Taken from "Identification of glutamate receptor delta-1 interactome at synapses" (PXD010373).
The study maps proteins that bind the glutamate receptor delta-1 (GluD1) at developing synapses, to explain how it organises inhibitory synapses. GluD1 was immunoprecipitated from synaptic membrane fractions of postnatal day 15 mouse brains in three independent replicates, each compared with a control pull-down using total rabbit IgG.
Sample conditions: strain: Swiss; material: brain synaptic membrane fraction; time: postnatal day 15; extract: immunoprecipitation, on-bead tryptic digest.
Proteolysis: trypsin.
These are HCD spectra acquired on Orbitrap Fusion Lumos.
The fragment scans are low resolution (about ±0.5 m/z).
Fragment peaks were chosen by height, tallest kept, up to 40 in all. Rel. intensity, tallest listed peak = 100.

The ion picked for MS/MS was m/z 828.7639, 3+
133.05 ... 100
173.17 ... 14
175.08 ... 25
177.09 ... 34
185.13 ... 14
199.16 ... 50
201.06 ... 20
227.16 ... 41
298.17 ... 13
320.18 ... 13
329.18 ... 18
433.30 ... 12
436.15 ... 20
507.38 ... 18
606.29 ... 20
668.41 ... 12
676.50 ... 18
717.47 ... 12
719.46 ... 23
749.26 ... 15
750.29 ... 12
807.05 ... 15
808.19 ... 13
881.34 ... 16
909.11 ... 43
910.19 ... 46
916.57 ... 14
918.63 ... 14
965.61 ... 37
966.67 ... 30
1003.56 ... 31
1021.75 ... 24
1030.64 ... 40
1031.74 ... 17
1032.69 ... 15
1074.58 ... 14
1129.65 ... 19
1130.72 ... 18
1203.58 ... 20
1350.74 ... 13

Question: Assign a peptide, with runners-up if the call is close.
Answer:
* LLAEQLGFDFFEASAKENISVR (0.99)

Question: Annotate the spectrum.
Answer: 175.08 y1 | 717.47 y6 | 916.57 y8 | 1003.56 y9 | 1074.58 y10 | 1203.58 y11 | 1350.74 y12 | 749.26 y13^2 | 807.05 y14^2 | 909.11 y16^2 | 606.29 y16^3 | 965.61 y17^2 | 1129.65 y20^2 | 227.16 b2 | 298.17 b3 | 668.41 b6 | 199.16 a2

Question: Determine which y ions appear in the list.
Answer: y1, y6, y8, y9, y10, y11, y12, y13, y14, y16, y17 and y20.